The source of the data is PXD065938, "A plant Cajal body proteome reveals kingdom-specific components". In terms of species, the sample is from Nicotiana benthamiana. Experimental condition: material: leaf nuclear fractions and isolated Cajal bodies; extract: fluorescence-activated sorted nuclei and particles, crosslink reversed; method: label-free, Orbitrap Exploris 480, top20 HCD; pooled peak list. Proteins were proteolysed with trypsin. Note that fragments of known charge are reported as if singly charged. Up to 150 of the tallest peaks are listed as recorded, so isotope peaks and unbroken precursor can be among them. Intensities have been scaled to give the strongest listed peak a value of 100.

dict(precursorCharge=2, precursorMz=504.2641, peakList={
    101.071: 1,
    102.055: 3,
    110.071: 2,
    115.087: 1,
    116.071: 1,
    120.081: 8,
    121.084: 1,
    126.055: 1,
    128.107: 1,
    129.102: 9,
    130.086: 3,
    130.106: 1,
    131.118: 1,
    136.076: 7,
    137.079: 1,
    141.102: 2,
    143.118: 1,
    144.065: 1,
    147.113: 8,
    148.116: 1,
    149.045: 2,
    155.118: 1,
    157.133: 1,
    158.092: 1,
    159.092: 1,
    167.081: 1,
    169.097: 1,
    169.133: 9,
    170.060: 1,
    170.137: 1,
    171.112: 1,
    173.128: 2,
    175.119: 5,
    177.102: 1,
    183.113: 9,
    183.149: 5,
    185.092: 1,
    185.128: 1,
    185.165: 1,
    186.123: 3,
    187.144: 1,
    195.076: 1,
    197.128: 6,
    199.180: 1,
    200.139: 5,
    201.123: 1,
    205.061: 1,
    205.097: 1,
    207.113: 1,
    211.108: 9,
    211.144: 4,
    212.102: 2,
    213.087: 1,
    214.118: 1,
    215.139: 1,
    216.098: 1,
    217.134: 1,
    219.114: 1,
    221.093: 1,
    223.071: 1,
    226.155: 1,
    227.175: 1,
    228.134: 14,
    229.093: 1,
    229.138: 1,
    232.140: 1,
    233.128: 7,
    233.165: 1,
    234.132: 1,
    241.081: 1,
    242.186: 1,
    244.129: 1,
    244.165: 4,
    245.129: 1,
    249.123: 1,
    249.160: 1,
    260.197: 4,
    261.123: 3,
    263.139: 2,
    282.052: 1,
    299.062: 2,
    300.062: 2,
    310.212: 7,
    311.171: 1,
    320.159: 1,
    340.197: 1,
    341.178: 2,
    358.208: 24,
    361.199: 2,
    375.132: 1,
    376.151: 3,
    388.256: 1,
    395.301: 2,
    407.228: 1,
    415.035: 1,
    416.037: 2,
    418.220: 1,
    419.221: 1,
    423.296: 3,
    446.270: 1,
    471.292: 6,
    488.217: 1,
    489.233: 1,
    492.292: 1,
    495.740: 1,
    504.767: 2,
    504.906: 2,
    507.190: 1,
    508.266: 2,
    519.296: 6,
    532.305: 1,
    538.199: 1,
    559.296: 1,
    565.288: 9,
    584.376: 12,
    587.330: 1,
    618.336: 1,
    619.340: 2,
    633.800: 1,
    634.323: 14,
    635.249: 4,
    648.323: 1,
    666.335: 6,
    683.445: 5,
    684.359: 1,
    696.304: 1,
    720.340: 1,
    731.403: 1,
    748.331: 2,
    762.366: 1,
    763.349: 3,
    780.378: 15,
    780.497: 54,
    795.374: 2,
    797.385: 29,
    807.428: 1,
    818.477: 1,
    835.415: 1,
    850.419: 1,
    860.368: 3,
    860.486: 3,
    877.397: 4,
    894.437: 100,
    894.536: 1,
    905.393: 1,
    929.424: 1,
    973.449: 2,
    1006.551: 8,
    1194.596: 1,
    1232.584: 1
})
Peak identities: {"101.071": "imm Q", "129.102": "y1-H2O", "130.086": "y1-NH3", "130.106": "y1-H2O iso1", "136.076": "imm Y", "137.079": "imm Y iso1", "147.113": "y1", "148.116": "y1 iso1", "183.149": "a2", "211.144": "b2", "242.186": "y2-H2O", "260.197": "y2", "375.132": "int(DMQ)", "376.151": "int(PYD)", "388.256": "y3", "488.217": "int(DMQL)", "489.233": "b4", "507.190": "int(PYDM)", "519.296": "y4", "538.199": "int(YDMQ)", "634.323": "y5", "635.249": "int(PYDMQ)", "720.340": "a6", "748.331": "b6", "797.385": "y6", "894.437": "y7"}
Rank 1: IPYDMQLK
Reliability: 99%
Calculated monoisotopic mass: 1006.5158 Da
Error: -2.1 ppm
Share of listed intensity explained: 38%
Cleavages seen: 7 of 7
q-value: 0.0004
Neutral mass: 1006.514 Da